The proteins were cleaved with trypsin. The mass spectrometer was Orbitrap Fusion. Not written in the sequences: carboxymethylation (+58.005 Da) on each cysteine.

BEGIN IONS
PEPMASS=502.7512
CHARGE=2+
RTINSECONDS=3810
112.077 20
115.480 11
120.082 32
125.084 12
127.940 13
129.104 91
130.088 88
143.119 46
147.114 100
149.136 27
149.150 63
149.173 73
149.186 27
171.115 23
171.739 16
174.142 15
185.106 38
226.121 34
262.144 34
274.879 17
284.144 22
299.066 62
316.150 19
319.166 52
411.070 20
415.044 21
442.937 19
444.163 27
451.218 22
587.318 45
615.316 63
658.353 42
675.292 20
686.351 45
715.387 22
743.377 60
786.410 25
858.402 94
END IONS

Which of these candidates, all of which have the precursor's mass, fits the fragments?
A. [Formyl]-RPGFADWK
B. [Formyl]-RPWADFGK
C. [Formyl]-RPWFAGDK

Choice C, [Formyl]-RPWFAGDK.

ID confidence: 0.85
Peak identities: 120.082 imm(F), 129.104 y1-H2O+, 130.088 y1-NH3+, 147.114 y1+, 185.106 b1+, 262.144 y2+, 284.144 PW internal, 319.166 y3+, 451.218 b3-NH3+, 587.318 a4+, 615.316 b4+, 658.353 a5+, 686.351 b5+, 743.377 b6+, 858.402 b7+